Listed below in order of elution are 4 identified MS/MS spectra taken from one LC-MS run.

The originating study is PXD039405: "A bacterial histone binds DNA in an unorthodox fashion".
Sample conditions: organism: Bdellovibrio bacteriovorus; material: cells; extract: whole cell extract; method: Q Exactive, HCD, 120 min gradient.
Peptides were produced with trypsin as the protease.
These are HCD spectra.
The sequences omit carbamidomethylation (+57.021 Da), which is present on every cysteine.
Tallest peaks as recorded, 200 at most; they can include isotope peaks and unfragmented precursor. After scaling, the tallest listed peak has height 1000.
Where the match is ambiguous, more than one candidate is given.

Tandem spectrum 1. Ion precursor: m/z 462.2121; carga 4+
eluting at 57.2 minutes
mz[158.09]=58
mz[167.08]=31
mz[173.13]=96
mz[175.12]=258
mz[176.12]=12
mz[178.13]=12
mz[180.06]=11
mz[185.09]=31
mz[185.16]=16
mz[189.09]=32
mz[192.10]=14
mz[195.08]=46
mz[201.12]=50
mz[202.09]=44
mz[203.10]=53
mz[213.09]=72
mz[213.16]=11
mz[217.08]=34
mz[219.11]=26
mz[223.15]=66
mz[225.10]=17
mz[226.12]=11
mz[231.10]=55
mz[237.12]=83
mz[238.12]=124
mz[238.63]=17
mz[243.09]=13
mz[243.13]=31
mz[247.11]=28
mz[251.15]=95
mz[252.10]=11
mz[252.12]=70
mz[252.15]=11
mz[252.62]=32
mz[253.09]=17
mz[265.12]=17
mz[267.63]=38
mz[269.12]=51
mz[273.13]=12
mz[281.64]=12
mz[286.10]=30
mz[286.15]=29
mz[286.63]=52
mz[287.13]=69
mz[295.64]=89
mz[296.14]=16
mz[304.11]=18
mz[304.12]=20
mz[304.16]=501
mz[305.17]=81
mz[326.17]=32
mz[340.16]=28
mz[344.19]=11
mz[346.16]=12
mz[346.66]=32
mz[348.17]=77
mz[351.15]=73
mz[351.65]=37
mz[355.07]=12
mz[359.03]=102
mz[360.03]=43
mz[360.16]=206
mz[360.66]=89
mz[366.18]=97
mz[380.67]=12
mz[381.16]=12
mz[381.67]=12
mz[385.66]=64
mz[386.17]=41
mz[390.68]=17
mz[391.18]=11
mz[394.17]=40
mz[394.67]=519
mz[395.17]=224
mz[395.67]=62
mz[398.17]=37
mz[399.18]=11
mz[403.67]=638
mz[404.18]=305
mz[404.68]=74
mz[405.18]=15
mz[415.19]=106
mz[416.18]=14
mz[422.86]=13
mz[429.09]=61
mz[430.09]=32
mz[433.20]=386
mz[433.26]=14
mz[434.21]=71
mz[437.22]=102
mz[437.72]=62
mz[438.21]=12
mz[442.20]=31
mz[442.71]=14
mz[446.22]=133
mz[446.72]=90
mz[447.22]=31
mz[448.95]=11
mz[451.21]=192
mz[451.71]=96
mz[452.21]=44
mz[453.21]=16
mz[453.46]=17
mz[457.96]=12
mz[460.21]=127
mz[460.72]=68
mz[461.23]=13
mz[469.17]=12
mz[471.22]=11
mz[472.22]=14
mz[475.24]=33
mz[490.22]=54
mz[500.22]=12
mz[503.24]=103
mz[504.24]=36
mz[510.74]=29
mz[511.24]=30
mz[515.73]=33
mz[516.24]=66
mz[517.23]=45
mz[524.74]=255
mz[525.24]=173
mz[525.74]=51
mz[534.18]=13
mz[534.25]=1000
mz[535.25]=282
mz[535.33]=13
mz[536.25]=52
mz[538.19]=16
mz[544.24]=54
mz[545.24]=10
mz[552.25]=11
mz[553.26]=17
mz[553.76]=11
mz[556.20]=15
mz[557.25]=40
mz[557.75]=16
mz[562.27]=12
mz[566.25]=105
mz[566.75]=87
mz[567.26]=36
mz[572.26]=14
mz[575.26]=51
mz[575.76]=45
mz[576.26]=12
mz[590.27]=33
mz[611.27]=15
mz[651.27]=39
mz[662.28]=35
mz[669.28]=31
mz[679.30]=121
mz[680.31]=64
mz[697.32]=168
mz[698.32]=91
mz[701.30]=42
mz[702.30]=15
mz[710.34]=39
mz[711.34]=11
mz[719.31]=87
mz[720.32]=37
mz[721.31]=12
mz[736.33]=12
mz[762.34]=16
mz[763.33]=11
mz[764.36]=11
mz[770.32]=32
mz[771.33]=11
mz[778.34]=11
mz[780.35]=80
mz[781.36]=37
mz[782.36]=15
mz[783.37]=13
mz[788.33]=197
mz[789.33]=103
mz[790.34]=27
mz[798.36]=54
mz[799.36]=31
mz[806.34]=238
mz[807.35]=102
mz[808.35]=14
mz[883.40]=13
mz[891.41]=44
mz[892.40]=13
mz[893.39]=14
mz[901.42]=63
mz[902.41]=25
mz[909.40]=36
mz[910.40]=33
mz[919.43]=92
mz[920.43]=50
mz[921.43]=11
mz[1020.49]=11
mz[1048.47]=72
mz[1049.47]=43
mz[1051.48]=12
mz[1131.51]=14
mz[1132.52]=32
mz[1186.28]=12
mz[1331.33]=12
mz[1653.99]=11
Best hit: HLDHSESLETYTEER
Probability correct: 99%
Close rivals: none found
Modifications: none
Explained intensity: 79%
Peaks accounted for: 158.09 y1-NH3, 173.13 int SL-CO, 175.12 y1, 176.12 y1 M+1, 189.09 int SE-CO, 201.12 int SL, 203.10 int ET-CO, 213.09 int ET-H2O, 217.08 int SE, 223.15 a2, 225.10 int HS, 231.10 int ET, 237.12 int TY-CO, 243.13 int LE, 247.11 int TY-H2O, 251.15 b2, 252.12 b4^2+, 252.62 b4^2+ M+1, 253.09 int DH, 265.12 int TY, 267.63 y4^2+, 286.10 int SES-H2O, 286.15 y2-H2O, 286.63 b5-H2O^2+, 287.13 y2-NH3, 295.64 b5^2+, 296.14 b5^2+ M+1, 304.11 int SES, 304.16 y2, 305.17 y2 M+1, 340.16 y5-H2O^2+, 348.17 b3-H2O, 351.15 b6-H2O^2+, 351.65 b6-H2O^2+ M+1, 360.16 b6^2+, 360.66 b6^2+ M+1, 366.18 b3, 390.68 y6-H2O^2+, 391.18 y6-H2O^2+ M+1, 394.67 b7-H2O^2+, 395.17 b7-H2O^2+ M+1, 395.67 b7-H2O^2+ M+2, 403.67 b7^2+, 404.18 b7^2+ M+1, 404.68 b7^2+ M+2, 405.18 b7^2+ M+3, 415.19 y3-H2O, 433.20 y3, 434.21 y3 M+1, 451.21 b8-H2O^2+, 451.71 b8-H2O^2+ M+1, 452.21 b8-H2O^2+ M+2, 457.96 prec-NH3^4+, 460.21 b8^2+, 460.72 b8^2+ M+1, 475.24 a4, 503.24 b4, 504.24 b4 M+1, 515.73 b9-H2O^2+, 516.24 y4-H2O, 524.74 b9^2+, 525.24 b9^2+ M+1, 525.74 b9^2+ M+2, 534.25 y4, 535.25 y4 M+1, 562.27 a5, 566.25 b10-H2O^2+, 566.75 b10-H2O^2+ M+1, 567.26 b10-H2O^2+ M+2, 572.26 b5-H2O, 575.26 b10^2+, 575.76 b10^2+ M+1, 590.27 b5, 679.30 y5-H2O, 680.31 y5-H2O M+1, 697.32 y5, 698.32 y5 M+1, 701.30 b6-H2O, 702.30 b6-H2O M+1, 719.31 b6, 720.32 b6 M+1, 778.34 a7, 780.35 y6-H2O, 781.36 y6-H2O M+1, 782.36 y6-H2O M+2, 783.37 y6-H2O M+3, 788.33 b7-H2O, 789.33 b7-H2O M+1, 790.34 b7-H2O M+2, 798.36 y6, 799.36 y6 M+1, 806.34 b7, 807.35 b7 M+1, 808.35 b7 M+2, 901.42 b8-H2O, 909.40 y7-H2O, 910.40 y7-H2O M+1, 919.43 b8, 920.43 b8 M+1, 921.43 b8 M+2, 1048.47 b9, 1049.47 b9 M+1, 1131.51 b10-H2O

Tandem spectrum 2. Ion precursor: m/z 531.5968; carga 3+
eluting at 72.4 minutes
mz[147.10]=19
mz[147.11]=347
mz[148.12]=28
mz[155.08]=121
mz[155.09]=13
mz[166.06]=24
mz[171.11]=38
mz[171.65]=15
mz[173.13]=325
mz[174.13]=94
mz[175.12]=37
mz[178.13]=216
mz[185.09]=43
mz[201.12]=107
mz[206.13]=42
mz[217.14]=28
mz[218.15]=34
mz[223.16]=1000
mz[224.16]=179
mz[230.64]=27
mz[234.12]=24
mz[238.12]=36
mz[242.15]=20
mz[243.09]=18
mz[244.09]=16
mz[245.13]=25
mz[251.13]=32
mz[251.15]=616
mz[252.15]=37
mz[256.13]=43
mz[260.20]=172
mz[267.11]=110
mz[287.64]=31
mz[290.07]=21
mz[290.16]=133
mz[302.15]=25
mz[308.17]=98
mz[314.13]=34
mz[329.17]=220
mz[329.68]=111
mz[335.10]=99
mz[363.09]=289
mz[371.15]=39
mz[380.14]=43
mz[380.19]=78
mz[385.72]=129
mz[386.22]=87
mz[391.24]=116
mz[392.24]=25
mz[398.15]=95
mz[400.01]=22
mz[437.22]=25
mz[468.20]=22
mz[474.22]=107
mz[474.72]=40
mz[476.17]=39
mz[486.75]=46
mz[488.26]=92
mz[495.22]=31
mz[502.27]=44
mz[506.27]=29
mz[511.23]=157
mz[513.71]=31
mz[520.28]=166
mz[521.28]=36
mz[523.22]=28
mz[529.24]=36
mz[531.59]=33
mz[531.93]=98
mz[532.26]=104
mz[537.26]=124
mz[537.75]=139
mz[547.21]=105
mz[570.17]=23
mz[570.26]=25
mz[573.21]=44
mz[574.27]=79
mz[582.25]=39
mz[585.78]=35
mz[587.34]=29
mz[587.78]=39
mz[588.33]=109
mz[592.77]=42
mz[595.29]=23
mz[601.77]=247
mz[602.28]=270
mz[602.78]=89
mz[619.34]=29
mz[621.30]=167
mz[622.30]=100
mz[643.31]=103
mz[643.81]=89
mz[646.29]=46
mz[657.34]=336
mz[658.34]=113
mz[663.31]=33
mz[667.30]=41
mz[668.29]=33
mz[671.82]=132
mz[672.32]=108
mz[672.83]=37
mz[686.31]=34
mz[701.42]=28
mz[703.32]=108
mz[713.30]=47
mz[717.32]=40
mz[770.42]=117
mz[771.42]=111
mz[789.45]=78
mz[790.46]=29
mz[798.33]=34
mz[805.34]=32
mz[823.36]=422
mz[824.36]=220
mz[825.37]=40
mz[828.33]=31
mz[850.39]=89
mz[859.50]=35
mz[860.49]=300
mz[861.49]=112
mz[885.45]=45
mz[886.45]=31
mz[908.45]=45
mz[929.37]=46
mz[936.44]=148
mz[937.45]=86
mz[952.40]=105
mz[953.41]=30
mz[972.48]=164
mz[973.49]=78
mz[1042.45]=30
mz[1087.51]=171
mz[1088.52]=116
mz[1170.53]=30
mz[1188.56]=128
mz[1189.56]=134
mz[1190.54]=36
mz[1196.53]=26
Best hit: HIGPTDSDIHEMLK
Probability correct: 99%
Close rivals: none found
Modifications: none
Explained intensity: 68%
Peaks accounted for: 147.11 y1, 148.12 y1 M+1, 155.08 int GP, 171.11 int IG, 223.16 a2, 224.16 a2 M+1, 238.12 int GPT-H2O, 251.15 b2, 252.15 b2 M+1, 256.13 int GPT, 260.20 y2, 267.11 int HE, 290.16 b3-H2O, 302.15 b6-H2O^2+, 308.17 b3, 314.13 int PTD, 329.17 y5^2+, 329.68 y5^2+ M+1, 371.15 int GPTD, 380.14 int HEM-H2O, 380.19 int IHE, 385.72 y6^2+, 386.22 y6^2+ M+1, 391.24 y3, 398.15 int HEM, 486.75 y8^2+, 488.26 b5-H2O, 495.22 int DIHE, 502.27 y4-H2O, 506.27 b5, 511.23 int IHEM, 520.28 y4, 531.59 prec^3+, 537.26 b10^2+, 537.75 b10^2+ M+1, 585.78 y10-H2O^2+, 592.77 b11-H2O^2+, 601.77 b11^2+, 602.28 b11^2+ M+1, 602.78 b11^2+ M+2, 621.30 b6, 622.30 b6 M+1, 643.31 y11^2+, 643.81 y11^2+ M+1, 657.34 y5, 663.31 y12-NH3^2+, 667.30 b12^2+, 671.82 y12^2+, 672.32 y12^2+ M+1, 672.83 y12^2+ M+2, 770.42 y6, 771.42 y6 M+1, 805.34 b8-H2O, 823.36 b8, 824.36 b8 M+1, 825.37 b8 M+2, 885.45 y7, 886.45 y7 M+1, 908.45 a9, 936.44 b9, 937.45 b9 M+1, 972.48 y8, 973.49 y8 M+1, 1087.51 y9, 1088.52 y9 M+1, 1170.53 y10-H2O, 1188.56 y10, 1189.56 y10 M+1

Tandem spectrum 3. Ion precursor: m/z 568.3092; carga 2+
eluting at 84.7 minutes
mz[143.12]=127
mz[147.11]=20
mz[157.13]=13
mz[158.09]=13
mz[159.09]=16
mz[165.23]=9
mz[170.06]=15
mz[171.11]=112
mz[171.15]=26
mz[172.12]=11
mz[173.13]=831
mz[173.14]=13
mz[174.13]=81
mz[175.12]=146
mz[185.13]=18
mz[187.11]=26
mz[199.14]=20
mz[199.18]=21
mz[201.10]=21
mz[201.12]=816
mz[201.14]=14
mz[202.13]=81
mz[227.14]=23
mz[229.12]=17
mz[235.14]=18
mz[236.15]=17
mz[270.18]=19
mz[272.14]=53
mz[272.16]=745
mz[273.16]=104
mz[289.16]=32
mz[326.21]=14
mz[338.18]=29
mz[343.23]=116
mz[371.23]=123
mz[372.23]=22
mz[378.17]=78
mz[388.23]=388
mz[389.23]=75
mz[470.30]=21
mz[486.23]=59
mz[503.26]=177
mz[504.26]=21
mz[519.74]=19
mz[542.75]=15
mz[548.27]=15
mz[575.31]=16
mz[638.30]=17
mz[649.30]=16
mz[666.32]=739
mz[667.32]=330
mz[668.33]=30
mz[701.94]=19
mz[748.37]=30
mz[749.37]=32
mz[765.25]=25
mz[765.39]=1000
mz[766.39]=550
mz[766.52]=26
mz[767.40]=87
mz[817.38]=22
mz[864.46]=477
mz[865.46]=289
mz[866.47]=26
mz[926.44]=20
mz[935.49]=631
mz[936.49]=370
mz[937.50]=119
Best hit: SLAVVYDVNR
Probability correct: 99%
Close rivals: none found
Modifications: none
Explained intensity: 92%
Peaks accounted for: 143.12 int AV-CO, 157.13 int LA-CO, 158.09 y1-NH3, 171.11 int AV, 171.15 int VV-CO, 172.12 int AV M+1, 173.13 a2, 174.13 a2 M+1, 175.12 y1, 185.13 int LA, 199.14 int VV, 201.12 b2, 202.13 b2 M+1, 270.18 int AVV, 272.14 y2-NH3, 272.16 b3, 273.16 b3 M+1, 289.16 y2, 378.17 int VYD, 388.23 y3, 389.23 y3 M+1, 470.30 b5, 486.23 y4-NH3, 503.26 y4, 504.26 y4 M+1, 649.30 y5-NH3, 666.32 y5, 667.32 y5 M+1, 668.33 y5 M+2, 748.37 y6-NH3, 765.39 y6, 766.39 y6 M+1, 767.40 y6 M+2, 864.46 y7, 865.46 y7 M+1, 866.47 y7 M+2, 935.49 y8, 936.49 y8 M+1, 937.50 y8 M+2

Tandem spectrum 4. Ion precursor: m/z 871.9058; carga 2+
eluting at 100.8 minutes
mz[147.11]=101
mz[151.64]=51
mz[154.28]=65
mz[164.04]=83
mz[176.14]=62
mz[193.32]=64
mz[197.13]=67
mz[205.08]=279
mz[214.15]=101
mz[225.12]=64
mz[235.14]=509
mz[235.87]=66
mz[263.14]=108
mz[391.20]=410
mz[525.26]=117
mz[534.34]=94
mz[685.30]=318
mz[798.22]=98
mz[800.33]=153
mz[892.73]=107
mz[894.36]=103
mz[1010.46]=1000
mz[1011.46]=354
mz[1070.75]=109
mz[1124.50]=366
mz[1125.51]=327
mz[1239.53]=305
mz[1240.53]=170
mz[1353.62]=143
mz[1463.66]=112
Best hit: YVQLDNPIDCAGSYK
Probability correct: 99%
Close rivals: none found
Modifications: only the fixed ones
Explained intensity: 74%
Peaks accounted for: 147.11 y1, 235.14 a2, 263.14 b2, 391.20 b3, 525.26 y5, 685.30 y6, 800.33 y7, 1010.46 y9, 1011.46 y9 M+1, 1124.50 y10, 1125.51 y10 M+1, 1239.53 y11, 1240.53 y11 M+1, 1463.66 y13-NH3